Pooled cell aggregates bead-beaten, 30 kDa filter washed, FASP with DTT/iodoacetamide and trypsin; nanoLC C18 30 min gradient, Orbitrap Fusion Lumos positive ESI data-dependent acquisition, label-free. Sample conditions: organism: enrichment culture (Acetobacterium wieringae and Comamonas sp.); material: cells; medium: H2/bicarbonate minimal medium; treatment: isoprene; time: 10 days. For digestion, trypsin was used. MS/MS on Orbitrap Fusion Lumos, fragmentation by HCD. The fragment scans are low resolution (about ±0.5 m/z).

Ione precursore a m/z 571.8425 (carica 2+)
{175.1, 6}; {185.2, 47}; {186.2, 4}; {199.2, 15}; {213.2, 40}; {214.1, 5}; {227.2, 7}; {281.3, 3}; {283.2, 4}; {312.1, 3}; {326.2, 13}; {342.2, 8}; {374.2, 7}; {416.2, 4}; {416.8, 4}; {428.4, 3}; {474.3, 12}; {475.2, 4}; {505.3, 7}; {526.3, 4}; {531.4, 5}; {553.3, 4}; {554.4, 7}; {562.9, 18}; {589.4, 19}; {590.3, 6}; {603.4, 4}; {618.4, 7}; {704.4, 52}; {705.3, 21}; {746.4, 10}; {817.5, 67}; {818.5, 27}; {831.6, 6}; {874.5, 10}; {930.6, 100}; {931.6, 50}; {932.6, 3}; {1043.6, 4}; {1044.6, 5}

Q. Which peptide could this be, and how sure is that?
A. VIIIDDSIVR, confident

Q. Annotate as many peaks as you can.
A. y8 930.6 | y7 817.5 | y6 704.4 | y8 iso1 931.6 | a2 185.2 | b2 213.2 | y7 iso1 818.5 | y6 iso1 705.3 | y5 589.4 | precursor-H2O²⁺ 562.9 | b3 326.2 | y4 474.3 | b5 554.4 | y5 iso1 590.3 | y1 175.1 | y9 1043.6 | a5 526.3 | y4 iso1 475.2